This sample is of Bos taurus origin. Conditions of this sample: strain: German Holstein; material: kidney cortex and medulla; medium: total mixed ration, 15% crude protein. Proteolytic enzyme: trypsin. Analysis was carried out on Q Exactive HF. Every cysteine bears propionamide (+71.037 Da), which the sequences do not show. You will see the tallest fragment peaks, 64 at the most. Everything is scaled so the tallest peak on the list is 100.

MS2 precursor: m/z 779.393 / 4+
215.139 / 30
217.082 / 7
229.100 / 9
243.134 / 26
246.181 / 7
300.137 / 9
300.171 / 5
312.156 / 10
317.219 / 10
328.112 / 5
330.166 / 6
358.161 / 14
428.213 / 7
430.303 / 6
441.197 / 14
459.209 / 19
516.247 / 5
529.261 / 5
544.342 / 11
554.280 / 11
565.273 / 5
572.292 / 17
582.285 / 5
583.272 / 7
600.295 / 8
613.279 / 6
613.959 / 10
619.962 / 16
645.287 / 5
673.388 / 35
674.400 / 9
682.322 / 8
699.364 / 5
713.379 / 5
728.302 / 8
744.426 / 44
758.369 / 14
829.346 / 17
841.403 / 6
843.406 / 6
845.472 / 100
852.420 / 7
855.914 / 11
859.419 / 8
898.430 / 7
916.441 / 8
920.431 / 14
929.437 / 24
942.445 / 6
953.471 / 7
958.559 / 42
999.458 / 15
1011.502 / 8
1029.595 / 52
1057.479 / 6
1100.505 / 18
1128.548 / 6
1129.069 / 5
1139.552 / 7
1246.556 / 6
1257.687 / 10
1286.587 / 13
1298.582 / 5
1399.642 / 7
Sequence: LEDTLWTGLTDTHVQM[+15.9949]PMAITAENLAVK, 98%
Chemical formula: C136H220N34O45S2 | Residues the ladder does not order: L1-E2, L9-Q15, P17-M18, V27-K28
Assignments: a2 215.14; int. DT 217.08; int. PM 229.10; b2 243.13; y2 246.18; int. PMA 300.14; int. LW 300.17; y3 317.22; a3 330.17; b3 358.16; int. AENL 428.21; y4 430.30; b4-H2O 441.20; b4 459.21; int. DTLW 516.25; y5 544.34; b5-H2O 554.28; b5 572.29; y6 673.39; y7 744.43; b6 758.37; b7-H2O 841.40; y8 845.47; b15^2+ 855.91; b7 859.42; b8-H2O 898.43; b8 916.44; b16-H2O^2+ 920.43; b16^2+ 929.44; y9 958.56; y10 1029.60; y12 1257.69